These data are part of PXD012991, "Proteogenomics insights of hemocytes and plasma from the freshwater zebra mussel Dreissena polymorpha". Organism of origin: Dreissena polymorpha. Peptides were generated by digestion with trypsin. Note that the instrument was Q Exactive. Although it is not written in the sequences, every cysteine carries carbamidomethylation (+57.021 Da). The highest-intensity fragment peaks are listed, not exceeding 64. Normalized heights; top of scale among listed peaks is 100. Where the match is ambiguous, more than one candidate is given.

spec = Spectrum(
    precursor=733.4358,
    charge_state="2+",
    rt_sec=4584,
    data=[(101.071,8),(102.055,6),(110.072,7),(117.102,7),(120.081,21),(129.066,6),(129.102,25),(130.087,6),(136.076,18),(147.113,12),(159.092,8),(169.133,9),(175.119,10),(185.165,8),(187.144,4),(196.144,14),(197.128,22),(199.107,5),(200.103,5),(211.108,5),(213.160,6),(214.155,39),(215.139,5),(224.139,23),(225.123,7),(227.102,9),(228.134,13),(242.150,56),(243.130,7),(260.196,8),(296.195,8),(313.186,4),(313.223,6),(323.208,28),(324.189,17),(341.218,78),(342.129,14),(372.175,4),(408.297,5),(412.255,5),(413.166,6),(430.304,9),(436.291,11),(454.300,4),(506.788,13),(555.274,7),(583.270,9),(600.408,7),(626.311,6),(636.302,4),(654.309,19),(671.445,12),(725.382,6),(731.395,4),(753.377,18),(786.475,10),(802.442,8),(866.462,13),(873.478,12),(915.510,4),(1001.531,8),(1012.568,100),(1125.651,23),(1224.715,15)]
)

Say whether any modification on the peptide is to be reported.
No, none to report.

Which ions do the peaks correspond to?
| m/z | ion |
|---|---|
| 101.07 | a1 |
| 102.06 | imm. E |
| 129.07 | AG internal |
| 129.10 | y1-H2O |
| 130.09 | y1-NH3 |
| 147.11 | y1 |
| 185.17 | LV-CO internal |
| 199.11 | PE-CO internal |
| 213.16 | LV internal |
| 214.16 | a2 |
| 224.14 | b2-H2O |
| 225.12 | b2-NH3 |
| 227.10 | PE internal |
| 242.15 | b2 |
| 260.20 | y2 |
| 313.19 | AGLA internal |
| 313.22 | a3 |
| 323.21 | b3-H2O |
| 324.19 | b3-NH3 |
| 341.22 | b3 |
| 342.13 | PED internal |
| 413.17 | PEDA internal |
| 430.30 | y4 |
| 436.29 | b4-H2O |
| 454.30 | b4 |
| 506.79 | y10++ |
| 583.27 | PEDAGL internal |
| 600.41 | y6 |
| 671.45 | y7 |
| 786.48 | y8 |
| 866.46 | b8 |
| 915.51 | y9 |
| 1012.57 | y10 |
| 1125.65 | y11 |
| 1224.72 | y12 |

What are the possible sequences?
QLVIPEDAGLAVLK [confident]

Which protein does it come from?
Heat shock 70 kDa protein 12A (DPMN_014597, A0A9D4N9N1), residues 426 to 439 (shared; other genes: 2).

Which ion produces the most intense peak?
The peak at m/z 1012.568 is assigned to y10, which represents the last 10 residues (PEDAGLAVLK), charge 1+.

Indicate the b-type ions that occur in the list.
b2, b3, b4 and b8.